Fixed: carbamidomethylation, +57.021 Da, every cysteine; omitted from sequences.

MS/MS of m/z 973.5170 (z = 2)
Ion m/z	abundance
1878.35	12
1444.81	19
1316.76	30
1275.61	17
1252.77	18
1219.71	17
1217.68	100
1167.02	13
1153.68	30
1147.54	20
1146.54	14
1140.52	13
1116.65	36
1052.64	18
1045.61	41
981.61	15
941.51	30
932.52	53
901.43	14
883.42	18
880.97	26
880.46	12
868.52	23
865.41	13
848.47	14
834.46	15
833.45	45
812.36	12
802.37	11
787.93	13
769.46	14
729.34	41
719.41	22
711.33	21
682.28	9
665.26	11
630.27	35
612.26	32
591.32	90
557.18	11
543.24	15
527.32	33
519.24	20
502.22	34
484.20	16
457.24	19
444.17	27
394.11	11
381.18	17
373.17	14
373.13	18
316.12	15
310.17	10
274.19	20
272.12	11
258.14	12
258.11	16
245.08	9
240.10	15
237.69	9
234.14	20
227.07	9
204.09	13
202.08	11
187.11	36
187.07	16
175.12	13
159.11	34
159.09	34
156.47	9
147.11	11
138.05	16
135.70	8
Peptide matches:
* SVADEQVTAIVNKPLM(+15.99)SK (confident, 99%)
Precursor mass error: +0.2 ppm | Share of listed intensity explained: 72% | From protein: Junctophilin-1 (JPH1, Q9HDC5) | Location: 500-517 | Protein's organism: Homo sapiens | Precursor neutral mass: 1945.019 Da | Order not fixed by the main ion series: S1-V2, P14-L15
Fragment annotation:
* 1217.68 = y11+
* 591.32 = y5+
* 932.52 = y8+
* 833.45 = y7+
* 729.34 = b7+
* 1045.61 = y9+
* 1116.65 = y10+
* 187.11 = b2+
* 630.27 = b6+
* 502.22 = b5+
* 159.11 = a2+
* 527.32 = y5-CH4SO+
* 612.26 = b6-H2O+
* 1153.68 = y11-CH4SO+
* 941.51 = parent-CH4SO++
* 1316.76 = y12+
* 444.17 = int ADEQ
* 868.52 = y8-CH4SO+
* 719.41 = y6+
* 711.33 = b7-H2O+
* 234.14 = y2+
* 1444.81 = y13+
* 373.13 = int DEQ
* 883.42 = b9-H2O+
* 1252.77 = y12-CH4SO+
* 1052.64 = y10-CH4SO+
* 381.18 = y3+
* 258.11 = int EQ
* 187.07 = int AD
* 484.20 = b5-H2O+
* 981.61 = y9-CH4SO+
* 316.12 = int ADE
* 240.10 = int EQ-H2O
* 769.46 = y7-CH4SO+
* 901.43 = b9+
* 373.17 = b4+
* 848.47 = y16-CH4SO++
* 880.46 = y16++
* 258.14 = b3+
* 147.11 = y1+
* 245.08 = int DE
* 227.07 = int DE-H2O

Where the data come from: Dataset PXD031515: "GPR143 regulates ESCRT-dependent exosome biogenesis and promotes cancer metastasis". Sample origin: Homo sapiens. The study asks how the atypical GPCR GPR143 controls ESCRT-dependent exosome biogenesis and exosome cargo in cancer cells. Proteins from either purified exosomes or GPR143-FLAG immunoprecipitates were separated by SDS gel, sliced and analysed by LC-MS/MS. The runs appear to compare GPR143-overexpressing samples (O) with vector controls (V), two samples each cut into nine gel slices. Instrument for these spectra: Q Exactive.